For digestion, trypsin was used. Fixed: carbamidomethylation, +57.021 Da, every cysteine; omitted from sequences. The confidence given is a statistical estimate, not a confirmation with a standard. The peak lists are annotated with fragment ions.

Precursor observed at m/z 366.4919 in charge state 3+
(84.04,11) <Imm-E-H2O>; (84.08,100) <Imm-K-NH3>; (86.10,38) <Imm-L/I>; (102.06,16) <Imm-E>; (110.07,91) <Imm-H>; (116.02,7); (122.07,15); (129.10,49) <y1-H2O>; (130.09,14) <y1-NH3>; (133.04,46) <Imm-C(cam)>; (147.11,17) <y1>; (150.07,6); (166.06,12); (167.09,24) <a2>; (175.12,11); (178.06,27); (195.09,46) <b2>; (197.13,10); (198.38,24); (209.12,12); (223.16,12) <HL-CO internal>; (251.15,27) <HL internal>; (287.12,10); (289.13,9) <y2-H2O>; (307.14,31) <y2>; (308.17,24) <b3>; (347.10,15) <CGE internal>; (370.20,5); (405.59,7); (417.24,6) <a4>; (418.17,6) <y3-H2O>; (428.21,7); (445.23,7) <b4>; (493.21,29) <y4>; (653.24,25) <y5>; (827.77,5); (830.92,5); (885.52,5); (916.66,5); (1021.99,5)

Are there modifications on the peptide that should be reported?
Negative.

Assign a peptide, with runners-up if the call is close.
GHLHCGECK
Certainty: confident

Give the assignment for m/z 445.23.
Assignment for m/z 445.23: b4, i.e. the first 4 residues (GHLH), charge 1+.

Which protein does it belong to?
Integrin beta (beta-Int1, E7BBC0), residues 493 to 501 (not unique: other genes encoding it, 1).

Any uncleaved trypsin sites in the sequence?
There are none.